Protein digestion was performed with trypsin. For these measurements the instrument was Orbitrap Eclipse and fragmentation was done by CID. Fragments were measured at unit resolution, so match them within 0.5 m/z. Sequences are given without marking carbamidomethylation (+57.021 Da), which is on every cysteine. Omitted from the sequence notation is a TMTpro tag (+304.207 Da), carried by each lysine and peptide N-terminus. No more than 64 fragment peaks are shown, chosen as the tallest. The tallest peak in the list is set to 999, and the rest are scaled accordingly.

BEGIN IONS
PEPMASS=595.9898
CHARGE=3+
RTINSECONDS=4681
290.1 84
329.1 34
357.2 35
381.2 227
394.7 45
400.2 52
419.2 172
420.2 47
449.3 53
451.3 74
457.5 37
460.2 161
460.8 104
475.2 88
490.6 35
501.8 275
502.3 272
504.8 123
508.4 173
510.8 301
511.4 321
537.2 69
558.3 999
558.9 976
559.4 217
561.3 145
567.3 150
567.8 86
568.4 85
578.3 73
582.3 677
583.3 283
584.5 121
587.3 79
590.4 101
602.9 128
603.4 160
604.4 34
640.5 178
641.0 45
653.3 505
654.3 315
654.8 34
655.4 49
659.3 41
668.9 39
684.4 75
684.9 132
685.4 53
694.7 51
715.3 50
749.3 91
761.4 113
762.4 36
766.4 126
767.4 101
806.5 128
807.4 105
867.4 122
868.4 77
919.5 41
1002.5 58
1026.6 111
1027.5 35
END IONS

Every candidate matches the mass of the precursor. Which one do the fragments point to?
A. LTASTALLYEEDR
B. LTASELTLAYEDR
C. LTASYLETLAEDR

B

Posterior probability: 99%
Fragment matches: y2 (290.1); y3 (419.2); y3+i (420.2); b6-H2O²⁺ (451.3); b6²⁺ (460.2); b7-H2O²⁺ (501.8); b7²⁺ (510.8); b8-H2O²⁺ (558.3); b8²⁺ (567.3); y4 (582.3); y4+i (583.3); b3 (590.4); b9²⁺ (602.9); y5 (653.3); b10²⁺ (684.4); y6-NH3 or b11²⁺ (749.3); y6 (766.4); b5 (806.5); y7 (867.4); y7+i (868.4); b6 (919.5)